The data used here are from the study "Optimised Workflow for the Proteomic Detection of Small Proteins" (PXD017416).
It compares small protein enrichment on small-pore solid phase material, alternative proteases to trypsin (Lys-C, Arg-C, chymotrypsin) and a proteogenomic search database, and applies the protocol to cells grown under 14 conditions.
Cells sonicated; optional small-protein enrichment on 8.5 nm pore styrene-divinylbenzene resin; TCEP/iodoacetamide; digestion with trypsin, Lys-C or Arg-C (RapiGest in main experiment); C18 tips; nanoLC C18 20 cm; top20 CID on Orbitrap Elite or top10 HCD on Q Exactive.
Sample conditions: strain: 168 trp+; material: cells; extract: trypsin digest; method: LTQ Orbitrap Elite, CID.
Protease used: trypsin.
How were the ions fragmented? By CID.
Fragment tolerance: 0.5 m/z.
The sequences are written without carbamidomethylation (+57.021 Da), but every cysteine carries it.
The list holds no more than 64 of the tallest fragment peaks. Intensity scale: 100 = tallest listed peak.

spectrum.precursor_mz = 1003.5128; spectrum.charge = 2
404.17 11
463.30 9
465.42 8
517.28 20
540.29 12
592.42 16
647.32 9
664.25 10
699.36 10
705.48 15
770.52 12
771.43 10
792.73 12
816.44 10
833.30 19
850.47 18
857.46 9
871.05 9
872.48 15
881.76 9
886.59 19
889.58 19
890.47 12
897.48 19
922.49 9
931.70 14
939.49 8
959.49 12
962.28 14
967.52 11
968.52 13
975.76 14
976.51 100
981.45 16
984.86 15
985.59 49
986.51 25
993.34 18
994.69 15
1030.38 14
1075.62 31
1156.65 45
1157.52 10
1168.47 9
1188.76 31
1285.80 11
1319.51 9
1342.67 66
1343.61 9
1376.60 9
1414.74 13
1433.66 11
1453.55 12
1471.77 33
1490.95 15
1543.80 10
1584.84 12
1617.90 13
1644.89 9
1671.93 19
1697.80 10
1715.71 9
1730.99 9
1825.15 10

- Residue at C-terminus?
  Lysine (K).

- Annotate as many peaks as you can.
  976.51: y9; 1075.62: y10; 1188.76: y11; 889.58: y8; 994.69: p-H2O²⁺; 1490.95: y15; 872.48: y8-NH3; 931.70: b10; 1617.90: b17; 959.49: y9-NH3; 890.47: y8 M+1; 1433.66: y14; 1376.60: y13; 1730.99: b18

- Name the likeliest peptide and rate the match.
  IITTSGGGMLVSNDEAAIEK
Certainty: very high, 99%